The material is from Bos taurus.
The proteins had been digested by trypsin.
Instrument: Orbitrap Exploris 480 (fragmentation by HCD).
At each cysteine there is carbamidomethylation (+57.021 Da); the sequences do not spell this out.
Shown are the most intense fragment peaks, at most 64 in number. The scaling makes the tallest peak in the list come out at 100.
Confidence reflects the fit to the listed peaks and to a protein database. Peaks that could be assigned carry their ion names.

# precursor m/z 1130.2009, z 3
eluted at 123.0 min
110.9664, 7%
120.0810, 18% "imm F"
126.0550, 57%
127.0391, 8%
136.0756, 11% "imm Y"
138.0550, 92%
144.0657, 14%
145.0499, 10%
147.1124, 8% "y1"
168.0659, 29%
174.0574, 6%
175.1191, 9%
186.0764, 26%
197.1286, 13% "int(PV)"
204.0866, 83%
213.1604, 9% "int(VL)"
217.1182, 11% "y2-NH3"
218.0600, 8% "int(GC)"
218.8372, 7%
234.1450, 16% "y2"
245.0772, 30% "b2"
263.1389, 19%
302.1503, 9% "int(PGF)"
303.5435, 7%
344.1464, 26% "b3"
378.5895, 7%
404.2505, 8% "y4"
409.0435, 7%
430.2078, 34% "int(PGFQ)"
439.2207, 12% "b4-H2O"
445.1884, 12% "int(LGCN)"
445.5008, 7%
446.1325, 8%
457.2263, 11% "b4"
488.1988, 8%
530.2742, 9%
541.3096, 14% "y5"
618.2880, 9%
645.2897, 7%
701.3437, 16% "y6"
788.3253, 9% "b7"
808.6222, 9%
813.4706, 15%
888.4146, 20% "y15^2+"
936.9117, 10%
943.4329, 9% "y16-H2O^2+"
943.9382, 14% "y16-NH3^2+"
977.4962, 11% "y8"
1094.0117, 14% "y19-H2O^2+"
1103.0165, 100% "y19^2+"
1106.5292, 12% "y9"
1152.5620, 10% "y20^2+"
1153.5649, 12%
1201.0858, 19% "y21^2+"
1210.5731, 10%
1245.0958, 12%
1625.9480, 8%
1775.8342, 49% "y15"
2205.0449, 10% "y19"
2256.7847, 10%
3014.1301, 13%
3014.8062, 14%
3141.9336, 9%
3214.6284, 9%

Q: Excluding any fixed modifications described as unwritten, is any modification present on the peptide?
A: None to report.

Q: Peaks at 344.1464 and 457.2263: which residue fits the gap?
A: The gap equals 113.0799 and corresponds to leucine or isoleucine (L/I), which has a residue mass of 113.0841.

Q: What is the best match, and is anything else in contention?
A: EDVLGCNLSPVPGFQPQDESLEYLCHAVSK
Confidence in the match: confident, 99%